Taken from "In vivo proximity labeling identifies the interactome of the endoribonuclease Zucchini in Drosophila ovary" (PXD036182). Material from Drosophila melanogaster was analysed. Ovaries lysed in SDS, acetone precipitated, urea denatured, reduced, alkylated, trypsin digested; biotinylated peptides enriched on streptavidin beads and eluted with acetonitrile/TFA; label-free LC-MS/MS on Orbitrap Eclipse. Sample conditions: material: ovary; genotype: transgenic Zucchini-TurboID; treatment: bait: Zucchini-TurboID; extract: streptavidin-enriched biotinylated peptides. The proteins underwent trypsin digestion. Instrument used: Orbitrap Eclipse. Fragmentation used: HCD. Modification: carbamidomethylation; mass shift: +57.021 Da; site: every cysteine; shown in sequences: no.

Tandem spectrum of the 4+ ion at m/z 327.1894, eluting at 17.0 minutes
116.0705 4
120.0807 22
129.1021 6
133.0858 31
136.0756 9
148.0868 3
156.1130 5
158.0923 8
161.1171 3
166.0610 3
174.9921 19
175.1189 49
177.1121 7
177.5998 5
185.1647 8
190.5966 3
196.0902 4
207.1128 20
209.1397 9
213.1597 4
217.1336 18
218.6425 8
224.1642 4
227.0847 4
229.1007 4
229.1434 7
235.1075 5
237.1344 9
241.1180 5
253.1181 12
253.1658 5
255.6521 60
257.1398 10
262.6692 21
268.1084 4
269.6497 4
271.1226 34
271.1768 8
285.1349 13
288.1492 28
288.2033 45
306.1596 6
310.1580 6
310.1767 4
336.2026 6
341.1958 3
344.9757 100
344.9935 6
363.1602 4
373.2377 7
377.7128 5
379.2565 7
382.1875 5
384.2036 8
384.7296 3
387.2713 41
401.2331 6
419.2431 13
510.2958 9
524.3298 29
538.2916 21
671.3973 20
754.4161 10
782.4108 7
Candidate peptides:
* MRLHPFHVIR (99%)
Monoisotopic mass: 1304.7288 Da | Error: -0.2 ppm | Matched intensity: 52% | Bonds covered: 8 of 9 | Protein match: Large ribosomal subunit protein uL16 (RpL10, O61231) | Protein's organism: Drosophila melanogaster | Order not fixed by the main ion series: M1-R2
Annotation:
175.1189,y1
288.2033,y2
387.2713,y3
271.1226,b2-NH3
524.3298,y4
288.1492,b2
120.0807,imm F
262.6692,y4^2+
538.2916,b4
671.3973,y5
285.1349,internal FH
257.1398,internal FH-CO
754.4161,a6
510.2958,a4
237.1344,internal HV
209.1397,internal HV-CO
271.1768,y2-NH3
158.0923,y1-NH3
384.2036,b3-NH3
185.1647,internal VI-CO
373.2377,a3
782.4108,b6
336.2026,y5^2+
401.2331,b3
382.1875,internal HPF
213.1597,internal VI
269.6497,b4^2+
384.7296,y6^2+